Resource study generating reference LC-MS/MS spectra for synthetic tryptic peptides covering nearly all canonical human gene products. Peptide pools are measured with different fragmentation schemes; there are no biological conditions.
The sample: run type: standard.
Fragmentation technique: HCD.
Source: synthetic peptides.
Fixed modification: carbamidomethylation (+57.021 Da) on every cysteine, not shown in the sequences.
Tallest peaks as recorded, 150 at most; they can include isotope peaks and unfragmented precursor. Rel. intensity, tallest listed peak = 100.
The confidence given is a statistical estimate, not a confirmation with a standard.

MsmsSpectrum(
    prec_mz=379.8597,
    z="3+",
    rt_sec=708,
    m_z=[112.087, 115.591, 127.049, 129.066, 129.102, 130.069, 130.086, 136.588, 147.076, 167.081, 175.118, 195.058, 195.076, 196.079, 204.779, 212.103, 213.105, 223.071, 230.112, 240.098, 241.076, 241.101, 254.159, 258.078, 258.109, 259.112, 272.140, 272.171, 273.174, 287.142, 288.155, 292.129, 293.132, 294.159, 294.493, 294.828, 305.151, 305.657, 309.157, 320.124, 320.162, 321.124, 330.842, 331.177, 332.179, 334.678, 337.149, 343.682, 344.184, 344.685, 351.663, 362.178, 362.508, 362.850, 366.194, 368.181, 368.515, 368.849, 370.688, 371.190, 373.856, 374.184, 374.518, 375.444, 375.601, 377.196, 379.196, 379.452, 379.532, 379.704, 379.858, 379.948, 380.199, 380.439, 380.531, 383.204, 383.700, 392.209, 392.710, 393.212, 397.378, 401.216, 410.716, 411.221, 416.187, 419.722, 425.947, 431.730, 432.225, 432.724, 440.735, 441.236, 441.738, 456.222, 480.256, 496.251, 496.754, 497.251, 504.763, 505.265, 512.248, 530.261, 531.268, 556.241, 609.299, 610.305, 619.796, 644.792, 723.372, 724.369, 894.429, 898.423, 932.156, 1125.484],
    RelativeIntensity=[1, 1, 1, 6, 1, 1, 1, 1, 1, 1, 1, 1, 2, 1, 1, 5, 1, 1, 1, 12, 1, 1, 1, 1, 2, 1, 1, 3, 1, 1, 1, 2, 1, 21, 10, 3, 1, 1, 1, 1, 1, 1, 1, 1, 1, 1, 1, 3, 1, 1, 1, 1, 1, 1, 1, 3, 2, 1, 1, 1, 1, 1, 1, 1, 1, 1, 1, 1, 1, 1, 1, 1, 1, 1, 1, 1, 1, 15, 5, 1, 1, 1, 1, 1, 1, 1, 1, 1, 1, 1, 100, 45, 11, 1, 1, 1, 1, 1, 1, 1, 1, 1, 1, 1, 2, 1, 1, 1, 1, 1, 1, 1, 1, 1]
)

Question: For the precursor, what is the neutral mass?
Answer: That works out to 1136.557 Da: (m/z − 1.00728) × 3.

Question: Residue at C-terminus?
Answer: R = arginine.

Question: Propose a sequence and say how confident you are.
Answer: EQPPREEPR
Match probability: 0.99
Other candidates: -

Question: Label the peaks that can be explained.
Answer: y7^2 at 440.735; y7^2+i at 441.236; y7^3 at 294.159; y6^2 at 392.209; b2-H2O at 240.098; y7^2+2i at 441.738; y7^3+i at 294.493; y6^2+i at 392.710; y5^2 at 343.682; y7^3+2i at 294.828; y2 at 272.171; b2 at 258.109; int(PPREE) at 609.299; y7-NH3^2 at 432.225; y8-NH3^2 at 496.251; y5^2+i at 344.184; b2-H2O+i at 241.101; parent-NH3^3 at 374.184; y6^2+2i at 393.212; y8-NH3^2+i at 496.754; y7-H2O^2 at 431.730; y8^2 at 504.763; parent^3 at 379.858; parent-NH3^3+i at 374.518; y7-NH3^2+i at 432.724; b3-H2O at 337.149; int(PPREE)+i at 610.305; y3-H2O at 383.204; y4-H2O at 512.248; y4 at 530.261; y8^2+i at 505.265; a2 at 230.112; y2+i at 273.174; b2+i at 259.112; y8-NH3^2+2i at 497.251; y6-NH3^2 at 383.700; y1 at 175.118; y3 at 401.216; parent-H2O^3 at 373.856; int(PPRE) at 480.256; y5^2+2i at 344.685; y2-H2O at 254.159; y4+i at 531.268; y5-H2O^2 at 334.678; Imm-R-NH3 at 112.087; y2^2 at 136.588